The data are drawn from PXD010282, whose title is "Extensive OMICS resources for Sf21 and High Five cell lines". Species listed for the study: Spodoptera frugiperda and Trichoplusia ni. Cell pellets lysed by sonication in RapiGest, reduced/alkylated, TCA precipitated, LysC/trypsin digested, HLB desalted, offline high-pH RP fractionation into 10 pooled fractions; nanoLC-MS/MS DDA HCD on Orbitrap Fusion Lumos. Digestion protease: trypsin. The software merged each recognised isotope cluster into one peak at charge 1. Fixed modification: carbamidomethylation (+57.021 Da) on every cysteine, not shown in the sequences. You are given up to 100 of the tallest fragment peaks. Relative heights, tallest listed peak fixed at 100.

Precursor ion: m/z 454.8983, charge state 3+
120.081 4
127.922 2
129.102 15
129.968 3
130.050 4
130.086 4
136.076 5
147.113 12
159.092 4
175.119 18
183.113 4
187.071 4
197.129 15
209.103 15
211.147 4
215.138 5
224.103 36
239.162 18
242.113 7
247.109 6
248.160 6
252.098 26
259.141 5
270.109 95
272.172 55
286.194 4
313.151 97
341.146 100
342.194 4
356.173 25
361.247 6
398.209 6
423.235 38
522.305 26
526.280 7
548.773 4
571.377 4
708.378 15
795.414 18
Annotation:
* 175.119 = y1
* 423.235 = y3
* 522.305 = y4
* 708.378 = y6
* 209.103 = b2
* 356.173 = b3
* 526.280 = b5
* 120.081 = immonium F
Possible sequences:
1. AHFVAEGEVTFR: firm
Modified residues: none; Chemical formula: C62H91N17O18; Mass error: +0.2 ppm; Bonds covered: 7 of 11; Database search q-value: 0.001; Measured neutral mass: 1361.673 Da